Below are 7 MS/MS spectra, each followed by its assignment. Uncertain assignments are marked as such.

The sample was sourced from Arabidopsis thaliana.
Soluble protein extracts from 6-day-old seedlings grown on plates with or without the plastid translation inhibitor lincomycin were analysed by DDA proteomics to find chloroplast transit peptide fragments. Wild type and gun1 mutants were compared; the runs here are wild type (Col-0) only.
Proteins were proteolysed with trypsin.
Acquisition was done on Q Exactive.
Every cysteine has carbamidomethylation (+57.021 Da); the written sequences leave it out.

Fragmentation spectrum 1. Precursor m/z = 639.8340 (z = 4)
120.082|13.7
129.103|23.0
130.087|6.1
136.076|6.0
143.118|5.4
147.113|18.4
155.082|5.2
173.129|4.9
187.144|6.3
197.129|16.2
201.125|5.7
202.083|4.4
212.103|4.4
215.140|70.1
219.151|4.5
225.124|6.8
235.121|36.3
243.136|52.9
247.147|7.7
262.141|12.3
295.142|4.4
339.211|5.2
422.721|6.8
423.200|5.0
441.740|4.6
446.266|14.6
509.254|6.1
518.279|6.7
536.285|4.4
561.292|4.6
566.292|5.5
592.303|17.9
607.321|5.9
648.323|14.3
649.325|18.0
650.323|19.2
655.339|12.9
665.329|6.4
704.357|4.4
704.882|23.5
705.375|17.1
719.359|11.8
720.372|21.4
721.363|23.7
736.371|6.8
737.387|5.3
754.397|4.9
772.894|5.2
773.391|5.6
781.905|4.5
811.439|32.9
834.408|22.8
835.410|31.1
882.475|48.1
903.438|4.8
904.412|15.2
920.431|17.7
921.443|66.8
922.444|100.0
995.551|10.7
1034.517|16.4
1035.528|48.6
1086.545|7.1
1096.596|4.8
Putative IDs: no confident match

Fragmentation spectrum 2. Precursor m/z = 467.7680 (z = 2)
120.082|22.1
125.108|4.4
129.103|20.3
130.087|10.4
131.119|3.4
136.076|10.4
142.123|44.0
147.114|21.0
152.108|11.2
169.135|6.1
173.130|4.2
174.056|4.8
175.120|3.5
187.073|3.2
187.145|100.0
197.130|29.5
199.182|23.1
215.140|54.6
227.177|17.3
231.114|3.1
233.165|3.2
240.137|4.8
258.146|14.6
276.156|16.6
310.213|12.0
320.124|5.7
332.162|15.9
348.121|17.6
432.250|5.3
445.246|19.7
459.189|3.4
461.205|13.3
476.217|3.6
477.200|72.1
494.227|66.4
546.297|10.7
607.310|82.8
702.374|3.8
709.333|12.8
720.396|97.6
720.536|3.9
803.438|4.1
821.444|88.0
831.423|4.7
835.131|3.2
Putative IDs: no reliable match

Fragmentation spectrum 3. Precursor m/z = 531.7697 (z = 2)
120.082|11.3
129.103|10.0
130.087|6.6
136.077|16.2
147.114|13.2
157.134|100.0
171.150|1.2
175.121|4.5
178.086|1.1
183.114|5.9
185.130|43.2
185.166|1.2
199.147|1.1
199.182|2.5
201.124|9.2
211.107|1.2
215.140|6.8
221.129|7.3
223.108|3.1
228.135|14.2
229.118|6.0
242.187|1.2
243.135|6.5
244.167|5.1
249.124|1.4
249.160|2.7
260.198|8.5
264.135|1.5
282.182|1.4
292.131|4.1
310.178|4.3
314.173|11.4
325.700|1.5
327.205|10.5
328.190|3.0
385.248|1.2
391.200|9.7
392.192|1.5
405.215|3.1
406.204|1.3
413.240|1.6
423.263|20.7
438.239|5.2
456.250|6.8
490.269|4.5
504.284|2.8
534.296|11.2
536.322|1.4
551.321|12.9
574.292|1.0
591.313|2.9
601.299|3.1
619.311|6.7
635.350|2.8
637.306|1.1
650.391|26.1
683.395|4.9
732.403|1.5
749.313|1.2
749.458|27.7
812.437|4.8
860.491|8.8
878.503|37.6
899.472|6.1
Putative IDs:
  YSEFLTFR [high]
Annotation: immonium F (120.082) | immonium Y (136.077) | y1 (175.121) | a2 (223.108) | y4 (536.322) | y5 (683.395) | y6 (812.437) | y7 (899.472)

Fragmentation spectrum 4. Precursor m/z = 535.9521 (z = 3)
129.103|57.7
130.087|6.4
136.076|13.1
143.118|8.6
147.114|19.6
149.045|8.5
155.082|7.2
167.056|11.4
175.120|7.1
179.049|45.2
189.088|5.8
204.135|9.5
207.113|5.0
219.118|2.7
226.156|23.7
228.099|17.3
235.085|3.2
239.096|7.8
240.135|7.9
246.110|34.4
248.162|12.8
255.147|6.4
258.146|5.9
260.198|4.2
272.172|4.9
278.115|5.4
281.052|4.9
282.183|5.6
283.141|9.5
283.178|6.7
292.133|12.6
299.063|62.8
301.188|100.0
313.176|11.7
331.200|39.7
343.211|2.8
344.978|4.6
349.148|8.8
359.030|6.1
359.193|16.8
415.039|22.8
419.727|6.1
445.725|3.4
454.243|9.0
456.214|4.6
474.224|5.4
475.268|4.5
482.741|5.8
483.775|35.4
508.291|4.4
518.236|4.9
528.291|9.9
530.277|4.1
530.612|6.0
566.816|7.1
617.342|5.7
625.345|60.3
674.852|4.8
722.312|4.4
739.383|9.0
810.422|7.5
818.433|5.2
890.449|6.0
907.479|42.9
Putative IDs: no confident match

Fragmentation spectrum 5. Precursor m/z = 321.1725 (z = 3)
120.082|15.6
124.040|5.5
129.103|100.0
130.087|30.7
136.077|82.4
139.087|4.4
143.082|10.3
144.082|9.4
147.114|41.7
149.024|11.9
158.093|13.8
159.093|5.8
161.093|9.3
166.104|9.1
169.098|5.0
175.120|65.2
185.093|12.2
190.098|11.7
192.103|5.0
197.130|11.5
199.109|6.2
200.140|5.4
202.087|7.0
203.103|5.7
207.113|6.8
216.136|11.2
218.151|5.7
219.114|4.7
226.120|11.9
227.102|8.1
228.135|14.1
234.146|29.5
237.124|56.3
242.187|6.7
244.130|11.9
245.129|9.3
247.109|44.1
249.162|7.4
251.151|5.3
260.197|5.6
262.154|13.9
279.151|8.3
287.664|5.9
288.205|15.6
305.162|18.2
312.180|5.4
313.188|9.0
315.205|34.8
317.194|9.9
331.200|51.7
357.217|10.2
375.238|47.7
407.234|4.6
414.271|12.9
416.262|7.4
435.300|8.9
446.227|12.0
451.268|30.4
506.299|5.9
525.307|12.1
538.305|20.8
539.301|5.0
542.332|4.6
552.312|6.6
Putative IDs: unidentified

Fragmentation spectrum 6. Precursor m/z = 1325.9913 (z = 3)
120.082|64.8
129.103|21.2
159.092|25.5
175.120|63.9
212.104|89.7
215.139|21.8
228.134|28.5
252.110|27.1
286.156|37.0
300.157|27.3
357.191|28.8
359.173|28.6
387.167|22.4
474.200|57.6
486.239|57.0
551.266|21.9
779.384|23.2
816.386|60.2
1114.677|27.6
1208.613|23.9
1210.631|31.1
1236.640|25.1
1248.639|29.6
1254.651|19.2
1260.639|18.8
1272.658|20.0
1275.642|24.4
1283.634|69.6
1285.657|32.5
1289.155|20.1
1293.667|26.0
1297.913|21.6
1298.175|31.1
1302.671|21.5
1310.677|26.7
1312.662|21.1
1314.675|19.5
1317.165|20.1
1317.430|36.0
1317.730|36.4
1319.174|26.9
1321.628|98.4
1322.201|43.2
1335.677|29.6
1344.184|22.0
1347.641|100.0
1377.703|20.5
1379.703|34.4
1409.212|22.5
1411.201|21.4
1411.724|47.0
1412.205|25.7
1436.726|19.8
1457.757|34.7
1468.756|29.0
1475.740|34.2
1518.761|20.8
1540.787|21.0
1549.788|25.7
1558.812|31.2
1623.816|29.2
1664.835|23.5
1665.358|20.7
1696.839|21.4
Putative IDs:
  VWAEVFFYLAQNNVM(ox)FEGILLKPSM(ox)VTPGAEATDR [high]
Annotation: immonium F (120.082) | immonium W (159.092) | y1 (175.120) | b2 (286.156) | AEV internal (300.157) | b3 (357.191) | WAE internal (387.167) | b4 (486.239) | y8 (816.386) | b10-H2O (1208.613) | y23(2+) (1254.651) | y13-CH4SO (1283.634) | y24-H2O(2+) (1302.671) | y13 (1347.641) | y26(2+) (1411.201) | y14-CH4SO (1411.724) | b12 (1468.756) | y14 (1475.740) | y28-NH3(2+) (1540.787) | b14-NH3 (1664.835)

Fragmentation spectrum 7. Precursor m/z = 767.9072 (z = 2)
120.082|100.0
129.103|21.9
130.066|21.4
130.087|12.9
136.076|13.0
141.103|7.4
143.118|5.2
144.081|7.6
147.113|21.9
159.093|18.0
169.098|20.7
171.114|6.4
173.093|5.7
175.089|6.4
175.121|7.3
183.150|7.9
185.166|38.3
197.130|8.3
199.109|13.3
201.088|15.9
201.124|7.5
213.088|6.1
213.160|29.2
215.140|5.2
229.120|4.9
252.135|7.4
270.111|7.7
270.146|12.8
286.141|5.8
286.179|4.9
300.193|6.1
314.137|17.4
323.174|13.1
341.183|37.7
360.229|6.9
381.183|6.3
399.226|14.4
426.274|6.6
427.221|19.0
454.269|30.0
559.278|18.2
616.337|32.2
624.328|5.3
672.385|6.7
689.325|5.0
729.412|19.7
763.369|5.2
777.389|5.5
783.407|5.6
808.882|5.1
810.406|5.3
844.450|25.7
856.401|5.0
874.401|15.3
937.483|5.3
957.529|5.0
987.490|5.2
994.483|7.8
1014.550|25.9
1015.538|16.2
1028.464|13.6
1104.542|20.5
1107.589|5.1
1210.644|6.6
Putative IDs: unknown